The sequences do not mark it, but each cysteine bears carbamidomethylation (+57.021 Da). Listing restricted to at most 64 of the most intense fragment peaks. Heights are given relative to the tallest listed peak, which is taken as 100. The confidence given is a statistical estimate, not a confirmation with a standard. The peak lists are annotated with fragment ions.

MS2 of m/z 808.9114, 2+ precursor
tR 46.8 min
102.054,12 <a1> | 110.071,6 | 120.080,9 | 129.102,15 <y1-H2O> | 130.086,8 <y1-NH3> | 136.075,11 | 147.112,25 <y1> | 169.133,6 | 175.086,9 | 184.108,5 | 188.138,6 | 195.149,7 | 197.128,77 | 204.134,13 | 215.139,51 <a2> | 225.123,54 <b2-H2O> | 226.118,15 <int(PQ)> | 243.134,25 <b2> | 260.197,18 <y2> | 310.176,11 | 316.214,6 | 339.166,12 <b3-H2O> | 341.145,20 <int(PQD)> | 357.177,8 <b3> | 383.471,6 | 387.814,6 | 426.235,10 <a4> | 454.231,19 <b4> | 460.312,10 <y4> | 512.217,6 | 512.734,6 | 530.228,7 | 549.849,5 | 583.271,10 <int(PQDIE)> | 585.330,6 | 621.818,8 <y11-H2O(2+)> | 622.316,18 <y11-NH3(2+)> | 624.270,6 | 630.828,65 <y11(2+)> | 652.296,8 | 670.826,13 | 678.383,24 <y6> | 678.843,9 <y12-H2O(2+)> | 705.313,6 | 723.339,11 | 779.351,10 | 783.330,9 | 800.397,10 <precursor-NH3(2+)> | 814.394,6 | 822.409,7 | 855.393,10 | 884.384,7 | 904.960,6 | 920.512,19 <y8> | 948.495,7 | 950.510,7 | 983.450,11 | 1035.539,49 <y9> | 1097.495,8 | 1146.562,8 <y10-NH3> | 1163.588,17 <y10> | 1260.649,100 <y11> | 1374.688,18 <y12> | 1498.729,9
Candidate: [+42.0106]-SINPQDIESMTVLK
Confidence: leaning, 80%
Other contenders: nothing close
Measured neutral mass: 1615.808 Da

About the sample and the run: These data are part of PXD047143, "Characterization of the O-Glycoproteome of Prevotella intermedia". The sample was prepared from Prevotella intermedia ATCC 25611 = DSM 20706. Conditions of this sample: strain: ATCC 25611. The protein sample was treated with trypsin for digestion. The mass spectrometer was Orbitrap Fusion Lumos.